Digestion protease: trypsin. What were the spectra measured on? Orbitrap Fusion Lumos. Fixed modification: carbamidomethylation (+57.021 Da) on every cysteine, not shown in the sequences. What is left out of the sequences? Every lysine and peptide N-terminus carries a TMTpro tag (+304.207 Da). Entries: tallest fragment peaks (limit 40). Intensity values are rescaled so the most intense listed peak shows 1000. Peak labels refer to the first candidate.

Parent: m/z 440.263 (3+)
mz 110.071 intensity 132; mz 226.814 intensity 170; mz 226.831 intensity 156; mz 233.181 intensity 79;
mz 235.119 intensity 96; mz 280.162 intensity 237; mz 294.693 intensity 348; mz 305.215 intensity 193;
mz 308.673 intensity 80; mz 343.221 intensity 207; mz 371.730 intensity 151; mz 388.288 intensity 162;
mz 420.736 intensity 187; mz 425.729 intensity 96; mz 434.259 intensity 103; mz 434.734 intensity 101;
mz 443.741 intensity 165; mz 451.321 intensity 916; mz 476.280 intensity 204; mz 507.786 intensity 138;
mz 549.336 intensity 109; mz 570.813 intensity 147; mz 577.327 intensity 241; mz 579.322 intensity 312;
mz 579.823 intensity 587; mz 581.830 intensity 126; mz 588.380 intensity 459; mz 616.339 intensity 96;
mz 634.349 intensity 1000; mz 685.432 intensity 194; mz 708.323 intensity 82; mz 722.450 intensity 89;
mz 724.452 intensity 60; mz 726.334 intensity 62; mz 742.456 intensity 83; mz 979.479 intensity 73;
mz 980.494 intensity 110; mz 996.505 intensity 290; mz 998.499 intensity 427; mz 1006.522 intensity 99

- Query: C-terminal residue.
  Lysine, symbol K.

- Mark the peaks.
  110.071 -> imm H | 235.119 -> internal-PH | 294.693 -> y2++ | 305.215 -> cleaved tag | 343.221 -> y3++ | 371.730 -> y4++ | 425.729 -> b7-H2O++ | 434.259 -> prec-H2O+++ | 434.734 -> b7++ | 451.321 -> y1 | 476.280 -> b3 | 549.336 -> a4 | 577.327 -> b4 | 588.380 -> y2 | 616.339 -> b5-H2O | 634.349 -> b5 | 685.432 -> y3 | 742.456 -> y4

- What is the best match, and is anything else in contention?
  GGGTGPHK (99%)

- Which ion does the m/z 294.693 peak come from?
  m/z 294.693, ion y2++, the last 2 residues (HK), charge 2+.

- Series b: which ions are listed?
  b3, b4, b5 and b7.